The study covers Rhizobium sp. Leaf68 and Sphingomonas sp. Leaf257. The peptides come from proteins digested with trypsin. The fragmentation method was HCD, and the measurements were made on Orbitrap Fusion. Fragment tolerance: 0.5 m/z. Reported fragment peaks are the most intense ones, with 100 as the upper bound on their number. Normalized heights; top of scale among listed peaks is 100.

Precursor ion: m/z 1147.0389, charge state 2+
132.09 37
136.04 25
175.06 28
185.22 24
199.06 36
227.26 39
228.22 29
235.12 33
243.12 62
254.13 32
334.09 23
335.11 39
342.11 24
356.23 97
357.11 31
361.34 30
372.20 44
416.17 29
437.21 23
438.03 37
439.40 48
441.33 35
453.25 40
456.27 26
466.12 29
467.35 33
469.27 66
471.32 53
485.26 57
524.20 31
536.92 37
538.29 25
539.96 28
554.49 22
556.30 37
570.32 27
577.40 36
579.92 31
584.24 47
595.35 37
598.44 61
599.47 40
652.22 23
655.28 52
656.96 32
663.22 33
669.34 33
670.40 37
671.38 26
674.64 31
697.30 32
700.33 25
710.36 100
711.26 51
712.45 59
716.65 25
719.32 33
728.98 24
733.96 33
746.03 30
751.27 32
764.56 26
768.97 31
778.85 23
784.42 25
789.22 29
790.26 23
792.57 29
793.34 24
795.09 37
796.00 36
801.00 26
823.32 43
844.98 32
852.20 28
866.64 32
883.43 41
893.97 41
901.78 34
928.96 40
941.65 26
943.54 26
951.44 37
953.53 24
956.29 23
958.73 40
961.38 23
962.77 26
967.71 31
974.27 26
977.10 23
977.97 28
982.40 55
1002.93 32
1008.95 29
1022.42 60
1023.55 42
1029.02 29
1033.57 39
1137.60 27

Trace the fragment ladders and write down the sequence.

Precursor m/z = 1147.0389, charge = 2+, neutral mass = 2292.063 Da.

y ladder from the C-terminus, baseline water + proton = 19.018:
y1 175.06: +156.04 = R
y2 335.11: +160.05 = C(+57.02)
y3 466.12: +131.01 = M
y4 595.35: +129.23 = E
y5 710.36: +115.01 = D
y6 823.32: +112.96 = L/I
y7 951.44: +128.12 = K/Q
y8 1022.42: +70.98 = A
y9 1137.60: +115.18 = D
How far from the last y ion to MH+? 1155.47 = an unread stretch

b series, N-terminal residue first, counted from a proton (1.007):
b2 227.26: +226.25 = tentatively E + P, or L/I + L/I, order unknown
b3 356.23: +128.97 = E
b4 469.27: +113.04 = L/I
b5 598.44: +129.17 = E
b6 697.30: +98.86 = V
b? 883.43: +186.13 = tentatively W, or A + D, or E + G, or S + V, order unknown

The complement of y 1137.60 lies 273.05 from b 883.43: tentatively C(+57.02) + L/I, or S + W, order unknown

Combined: [226.25 Da]ELEV[186.13 Da][273.05 Da]DA(K/Q)LDEMC[+57.0215]R. These steps give only the mass of each gap. Each L may be isoleucine.

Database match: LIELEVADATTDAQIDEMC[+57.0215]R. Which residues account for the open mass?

Gap 226.25 -> LI (226.168)
Gap 186.13 -> AD (186.064)
Gap 273.05 -> ATT (273.132)
Whole peptide: calculated 2292.061 Da, measured 2292.063.

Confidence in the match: firm
What each peak is:
y1 175.06
b2 227.26
y2 335.11
b3 356.23
b3+i 357.11
y3 466.12
b4 469.27
a5 570.32
y4 595.35
b5 598.44
y11^2 670.40
b6 697.30
y5 710.36
y5+i 711.26
y6 823.32
b8 883.43
y7 951.44
y8 1022.42
y8+i 1023.55
y9 1137.60